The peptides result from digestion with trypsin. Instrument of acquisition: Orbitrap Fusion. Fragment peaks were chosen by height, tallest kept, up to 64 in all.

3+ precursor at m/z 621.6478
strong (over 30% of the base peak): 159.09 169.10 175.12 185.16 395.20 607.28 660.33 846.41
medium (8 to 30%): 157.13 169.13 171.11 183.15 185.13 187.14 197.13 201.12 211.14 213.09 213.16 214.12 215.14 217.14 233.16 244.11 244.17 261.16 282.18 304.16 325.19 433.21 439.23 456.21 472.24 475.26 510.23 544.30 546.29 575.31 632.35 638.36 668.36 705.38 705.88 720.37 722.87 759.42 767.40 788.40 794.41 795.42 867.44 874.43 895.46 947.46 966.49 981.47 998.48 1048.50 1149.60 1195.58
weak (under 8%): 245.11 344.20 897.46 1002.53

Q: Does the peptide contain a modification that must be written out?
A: No.

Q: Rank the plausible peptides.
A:
- VLSGDPVFTTWNLEER (99%)

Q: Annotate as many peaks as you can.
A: 175.12 is y1 | 304.16 is y2 | 433.21 is y3 | 546.29 is y4 | 660.33 is y5 | 846.41 is y6 | 947.46 is y7 | 1048.50 is y8 | 1195.58 is y9 | 213.16 is b2 | 472.24 is b5 | 668.36 is b7 | 282.18 is b3-H2O | 185.16 is a2 | 344.20 is internal PVF | 159.09 is W immonium
Looks chimeric with: ITTEDPLNNFIPDYGR [z=3] - 215.14 is b2 | 395.20 is y3 | 607.28 is y5 | 720.37 is y6 | 867.44 is y7 | 998.48 is b9